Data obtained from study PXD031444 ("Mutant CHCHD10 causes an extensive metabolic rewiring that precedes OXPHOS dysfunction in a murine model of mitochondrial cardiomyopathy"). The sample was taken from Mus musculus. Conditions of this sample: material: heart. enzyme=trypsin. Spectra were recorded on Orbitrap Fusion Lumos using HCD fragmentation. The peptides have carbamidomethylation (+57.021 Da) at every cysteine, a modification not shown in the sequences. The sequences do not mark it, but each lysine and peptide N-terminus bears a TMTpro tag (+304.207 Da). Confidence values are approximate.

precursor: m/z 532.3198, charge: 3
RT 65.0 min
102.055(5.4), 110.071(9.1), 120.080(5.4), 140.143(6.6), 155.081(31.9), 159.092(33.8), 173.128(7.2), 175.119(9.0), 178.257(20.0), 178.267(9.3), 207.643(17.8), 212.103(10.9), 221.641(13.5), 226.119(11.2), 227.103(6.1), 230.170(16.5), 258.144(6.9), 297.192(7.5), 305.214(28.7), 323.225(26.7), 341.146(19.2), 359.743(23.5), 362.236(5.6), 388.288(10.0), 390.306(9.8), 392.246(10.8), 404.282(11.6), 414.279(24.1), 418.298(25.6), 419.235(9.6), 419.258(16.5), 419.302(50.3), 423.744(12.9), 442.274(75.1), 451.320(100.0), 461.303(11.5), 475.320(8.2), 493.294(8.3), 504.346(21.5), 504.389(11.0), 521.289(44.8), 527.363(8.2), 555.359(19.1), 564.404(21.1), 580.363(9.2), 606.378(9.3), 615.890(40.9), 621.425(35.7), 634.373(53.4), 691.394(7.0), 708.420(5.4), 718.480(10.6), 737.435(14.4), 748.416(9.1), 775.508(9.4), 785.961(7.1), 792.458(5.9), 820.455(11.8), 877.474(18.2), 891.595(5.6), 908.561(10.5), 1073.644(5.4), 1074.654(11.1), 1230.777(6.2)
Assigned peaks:
  451.320 y1 +K
  564.404 y2 +L
  621.425 y3 +G
  718.480 y4 +P
  359.743 y4++
  1074.654 y7 +IWG
  392.246 b1 +S
  521.289 b2 +E
  634.373 b3 +I
  820.455 b4 +W
  877.474 b5 +G
  493.294 a2
  606.378 a3
  792.458 a4
  212.103 int. GPG
  102.055 imm(E)
  159.092 imm(W)
  305.214 tag ion
Matches:
#1 SEIWGPGLK (0.99)
Chemical formula: C62[13C]14H121N13[15N]4O19
Calculated mass: 1593.9376 Da
Backbone bonds with an ion: 8 of 8
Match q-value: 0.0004
Source protein: Protein O-glucosyltransferase 2 (Poglut2, Q9JHP7)
Protein positions: 32-40
Observed mass: 1593.938 Da
Stretches of unproven order: none